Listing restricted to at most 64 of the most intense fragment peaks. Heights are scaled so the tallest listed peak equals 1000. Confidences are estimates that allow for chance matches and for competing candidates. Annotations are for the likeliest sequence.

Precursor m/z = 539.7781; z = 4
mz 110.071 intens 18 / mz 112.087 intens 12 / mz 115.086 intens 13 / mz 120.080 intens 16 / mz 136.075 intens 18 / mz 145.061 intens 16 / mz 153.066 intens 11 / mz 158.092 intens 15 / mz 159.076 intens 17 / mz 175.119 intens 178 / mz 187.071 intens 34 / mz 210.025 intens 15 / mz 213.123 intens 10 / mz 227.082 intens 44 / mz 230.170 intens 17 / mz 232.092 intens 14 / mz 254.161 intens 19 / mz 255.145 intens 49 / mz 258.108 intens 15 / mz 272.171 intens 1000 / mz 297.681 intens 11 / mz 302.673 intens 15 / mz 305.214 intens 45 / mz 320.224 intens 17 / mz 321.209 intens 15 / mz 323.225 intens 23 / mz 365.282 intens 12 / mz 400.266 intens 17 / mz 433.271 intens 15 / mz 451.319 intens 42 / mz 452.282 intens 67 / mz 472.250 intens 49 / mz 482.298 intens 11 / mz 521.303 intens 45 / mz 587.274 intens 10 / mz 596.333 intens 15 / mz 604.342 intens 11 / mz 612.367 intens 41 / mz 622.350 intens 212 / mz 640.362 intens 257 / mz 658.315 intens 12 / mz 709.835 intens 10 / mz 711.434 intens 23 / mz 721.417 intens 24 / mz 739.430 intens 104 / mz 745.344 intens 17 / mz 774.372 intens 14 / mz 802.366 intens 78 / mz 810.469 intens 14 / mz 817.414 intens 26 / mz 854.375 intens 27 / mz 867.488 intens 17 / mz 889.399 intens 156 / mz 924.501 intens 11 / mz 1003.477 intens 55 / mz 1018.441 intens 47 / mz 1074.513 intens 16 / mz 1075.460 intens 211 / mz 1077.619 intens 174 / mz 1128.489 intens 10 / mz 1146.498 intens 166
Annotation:
m/z 175.119: y1 +R
m/z 272.171: y2 +P
m/z 452.282: b1 +[+304.2071]-F
m/z 640.362: b3 +ST
m/z 739.430: b4 +V
m/z 810.469: b5 +A
m/z 867.488: b6 +G
m/z 158.092: y1-NH3
m/z 254.161: y2-H2O
m/z 255.145: y2-NH3
m/z 521.303: b2-H2O
m/z 622.350: b3-H2O
m/z 721.417: b4-H2O
m/z 612.367: a3
m/z 711.434: a4
m/z 145.061: int SG
m/z 159.076: int SA
m/z 187.071: int GE
m/z 232.092: int SGS
m/z 258.108: int AGE
m/z 472.250: int DTVR
m/z 112.087: immonium R-NH3
m/z 120.080: immonium F
m/z 305.214: cleaved tag
Best hit: [+304.2071]-FSTVAGESGSADTVRDPR
Match probability: 0.90
Close rivals: none
Precursor mass error: +0.1 ppm; Cleavages seen: 7 of 17; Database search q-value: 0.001; Neutral mass: 2155.083 Da; Order not fixed by the main ion series: S2-T3, E7-D16

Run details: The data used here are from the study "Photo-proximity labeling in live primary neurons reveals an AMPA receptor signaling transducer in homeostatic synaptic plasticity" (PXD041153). Taxon: Rattus norvegicus. Photo-proximity labeling with antibody-conjugated flavin photocatalysts was used in live primary rat neurons to biotinylate and recover proteins near the GluA1 subunit of AMPA receptors. Enriched proteins were quantified by TMT multiplexed proteomics to find interactors, leading to a calcium sensor involved in homeostatic plasticity. Recorded for this sample: material: primary neurons. Digestion enzyme: trypsin. Analysis was carried out on Orbitrap Exploris 480. Fragment m/z values are singly charged equivalents where a charge could be assigned, and as recorded otherwise.